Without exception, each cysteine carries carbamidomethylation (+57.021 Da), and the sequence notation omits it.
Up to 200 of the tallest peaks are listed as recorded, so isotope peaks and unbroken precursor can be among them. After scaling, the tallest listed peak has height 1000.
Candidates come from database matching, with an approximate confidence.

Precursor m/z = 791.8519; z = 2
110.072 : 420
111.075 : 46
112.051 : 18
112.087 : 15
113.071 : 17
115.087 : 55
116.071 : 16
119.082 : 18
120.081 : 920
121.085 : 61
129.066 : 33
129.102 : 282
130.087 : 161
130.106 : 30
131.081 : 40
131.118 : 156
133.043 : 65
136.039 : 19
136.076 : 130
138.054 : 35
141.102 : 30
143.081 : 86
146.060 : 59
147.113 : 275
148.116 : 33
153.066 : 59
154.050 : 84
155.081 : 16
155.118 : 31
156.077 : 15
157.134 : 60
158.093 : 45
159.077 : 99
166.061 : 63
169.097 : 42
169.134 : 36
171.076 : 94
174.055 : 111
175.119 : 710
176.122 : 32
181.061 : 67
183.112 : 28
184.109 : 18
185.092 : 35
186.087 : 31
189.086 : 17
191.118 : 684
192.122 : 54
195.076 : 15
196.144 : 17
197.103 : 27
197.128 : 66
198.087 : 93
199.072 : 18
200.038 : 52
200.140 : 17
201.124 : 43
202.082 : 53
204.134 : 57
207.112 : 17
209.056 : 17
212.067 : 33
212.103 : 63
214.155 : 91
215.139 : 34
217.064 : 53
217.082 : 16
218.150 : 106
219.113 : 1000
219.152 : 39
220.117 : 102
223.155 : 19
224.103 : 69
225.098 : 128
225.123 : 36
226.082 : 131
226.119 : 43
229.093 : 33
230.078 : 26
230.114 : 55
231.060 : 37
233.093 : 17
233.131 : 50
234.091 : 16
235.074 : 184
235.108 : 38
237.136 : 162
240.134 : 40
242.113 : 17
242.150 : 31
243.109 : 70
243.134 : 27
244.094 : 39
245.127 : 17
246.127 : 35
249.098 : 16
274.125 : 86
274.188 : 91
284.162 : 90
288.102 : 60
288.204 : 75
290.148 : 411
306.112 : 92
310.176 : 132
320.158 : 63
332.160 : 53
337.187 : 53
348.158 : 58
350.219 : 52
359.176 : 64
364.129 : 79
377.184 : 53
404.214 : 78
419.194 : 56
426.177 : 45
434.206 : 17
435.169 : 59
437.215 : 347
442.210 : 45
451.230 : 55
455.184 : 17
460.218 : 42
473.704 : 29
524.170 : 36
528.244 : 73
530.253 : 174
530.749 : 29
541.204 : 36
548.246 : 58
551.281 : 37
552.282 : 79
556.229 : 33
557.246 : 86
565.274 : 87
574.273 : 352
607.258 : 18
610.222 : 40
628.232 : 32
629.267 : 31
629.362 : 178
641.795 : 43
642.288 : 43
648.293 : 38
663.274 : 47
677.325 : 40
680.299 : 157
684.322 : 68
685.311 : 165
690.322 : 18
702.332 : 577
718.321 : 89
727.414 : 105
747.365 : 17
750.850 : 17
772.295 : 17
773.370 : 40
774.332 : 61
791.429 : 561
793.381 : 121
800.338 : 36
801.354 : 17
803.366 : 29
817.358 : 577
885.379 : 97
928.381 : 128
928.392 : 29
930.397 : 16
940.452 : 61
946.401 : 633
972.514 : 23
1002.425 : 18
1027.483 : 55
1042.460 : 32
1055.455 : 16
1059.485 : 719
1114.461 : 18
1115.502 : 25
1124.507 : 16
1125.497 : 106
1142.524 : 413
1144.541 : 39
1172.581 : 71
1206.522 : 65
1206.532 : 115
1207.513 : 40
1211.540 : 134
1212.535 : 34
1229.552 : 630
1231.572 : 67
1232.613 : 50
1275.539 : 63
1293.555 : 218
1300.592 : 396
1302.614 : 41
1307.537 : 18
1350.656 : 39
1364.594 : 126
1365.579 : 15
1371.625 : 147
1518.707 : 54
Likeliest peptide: FAASM(ox)LEDQHFDR [confident]
Mods: oxidation on M5
Molecular formula: C68H99N19O23S
Calculated mass: 1581.6882 Da
Error: +0.7 ppm
Share of listed intensity explained: 57%
Cleavages seen: 12 of 12
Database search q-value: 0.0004
Measured neutral mass: 1581.689 Da
Assignments:
- y1, 175.119
- y3, 437.215
- y4, 574.273
- y5, 702.332
- y6, 817.358
- y7, 946.401
- y7++, 473.704
- y8, 1059.485
- y9, 1206.522
- y11, 1364.594
- y12++, 718.321
- b2, 219.113
- b3, 290.148
- b4, 377.184
- b11, 1293.555
- y1-NH3, 158.093
- y4-NH3, 557.246
- y5-H2O, 684.322
- y5-NH3, 685.311
- y6-NH3, 800.338
- y7-H2O, 928.392
- y8-NH3, 1042.460
- y9-CH4SO, 1142.524
- y10-CH4SO, 1229.552
- y11-CH4SO, 1300.592
- y12-CH4SO, 1371.625
- b5-CH4SO, 460.218
- b11-H2O, 1275.539
- a2, 191.118
- int AA-CO, 115.087
- int AS-CO, 131.081
- int AA, 143.081
- int AS, 159.077
- int AAS-H2O, 212.103
- int LE-CO, 215.139
- int SM(ox)-H2O, 217.064
- int LE-H2O, 225.123
- int AAS, 230.114
- int SM(ox), 235.074
- int LE, 243.134
- int DQ, 244.094
- int ASM(ox)-H2O, 288.102
- int ASM(ox), 306.112
- int SM(ox)L, 348.158
- int ASM(ox)L, 419.194
- H immonium, 110.072
- R-NH3 immonium, 112.087
- F immonium, 120.081
- H immonium iso1, 111.075
- F immonium iso1, 121.085
- y1 iso1, 176.122
- a2 iso1, 192.122
- b2 iso1, 220.117

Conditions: Organisms in this study: Spodoptera frugiperda and Trichoplusia ni. Recorded for this sample: strain: Sf21; material: cells; extract: tryptic peptides, high pH reversed-phase prefractionated; method: MaxQuant Andromeda peak list, HCD FTMS. Digested with trypsin. Fragments with a clear isotope pattern were recalculated as singly charged ions.